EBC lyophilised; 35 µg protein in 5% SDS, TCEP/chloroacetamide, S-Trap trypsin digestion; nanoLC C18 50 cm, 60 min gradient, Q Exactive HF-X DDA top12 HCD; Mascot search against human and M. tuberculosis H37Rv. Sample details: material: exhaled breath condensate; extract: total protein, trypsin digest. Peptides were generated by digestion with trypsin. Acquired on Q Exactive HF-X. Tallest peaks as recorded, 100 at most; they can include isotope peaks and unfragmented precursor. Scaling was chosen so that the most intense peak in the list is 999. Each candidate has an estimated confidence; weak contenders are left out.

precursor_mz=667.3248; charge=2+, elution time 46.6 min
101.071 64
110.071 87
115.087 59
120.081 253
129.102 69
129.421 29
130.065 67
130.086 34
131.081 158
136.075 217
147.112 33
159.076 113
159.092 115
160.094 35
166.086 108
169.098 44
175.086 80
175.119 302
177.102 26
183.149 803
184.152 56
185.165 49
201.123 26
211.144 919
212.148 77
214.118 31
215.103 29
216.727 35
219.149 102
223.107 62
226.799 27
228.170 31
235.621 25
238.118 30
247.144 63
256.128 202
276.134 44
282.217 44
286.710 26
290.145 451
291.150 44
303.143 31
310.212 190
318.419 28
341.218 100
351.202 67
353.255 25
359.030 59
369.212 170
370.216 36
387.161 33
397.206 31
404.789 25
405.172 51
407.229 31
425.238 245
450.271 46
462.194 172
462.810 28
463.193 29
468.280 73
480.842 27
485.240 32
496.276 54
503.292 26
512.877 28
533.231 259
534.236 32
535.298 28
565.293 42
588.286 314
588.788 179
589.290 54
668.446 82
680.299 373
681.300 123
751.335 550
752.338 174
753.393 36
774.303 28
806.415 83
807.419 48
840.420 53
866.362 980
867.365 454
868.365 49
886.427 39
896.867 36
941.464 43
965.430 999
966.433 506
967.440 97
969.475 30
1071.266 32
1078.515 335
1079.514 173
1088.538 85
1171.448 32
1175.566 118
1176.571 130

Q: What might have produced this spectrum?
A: SAPLVDAFAGDDR [almost certain]

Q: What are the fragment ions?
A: 120.081 immonium F, 131.081 a2, 159.076 b2, 169.098 int AP, 175.119 y1, 183.149 int PL-CO, 184.152 int PL-CO iso1, 211.144 int PL, 212.148 int PL iso1, 215.103 int VD, 238.118 b3-H2O, 256.128 b3, 276.134 int FAG, 290.145 y2, 291.150 y2 iso1, 310.212 int PLV, 341.218 a4, 351.202 b4-H2O, 369.212 b4, 370.216 b4 iso1, 387.161 y3-H2O, 405.172 y3, 425.238 int PLVD, 450.271 b5-H2O, 462.194 y4, 463.193 y4 iso1, 468.280 b5, 496.276 int PLVDA, 533.231 y5, 534.236 y5 iso1, 565.293 b6-H2O, 588.286 y11 2+, 588.788 y11 2+ iso1, 589.290 y11 2+ iso2, 680.299 y6, 681.300 y6 iso1, 751.335 y7, 752.338 y7 iso1, 866.362 y8, 867.365 y8 iso1, 868.365 y8 iso2, 965.430 y9, 966.433 y9 iso1, 967.440 y9 iso2, 1078.515 y10, 1079.514 y10 iso1, 1175.566 y11, 1176.571 y11 iso1

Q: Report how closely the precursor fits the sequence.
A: The calculated m/z comes out at 667.3228, for an error of +3.0 ppm.

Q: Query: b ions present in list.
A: b2, b3, b4 and b5.

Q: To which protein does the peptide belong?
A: Conserved protein (Rv2161c, O06216, Mycobacterium tuberculosis), residues 270 to 282.

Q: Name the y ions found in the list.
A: y1, y2, y3, y4, y5, y6, y7, y8, y9, y10 and y11.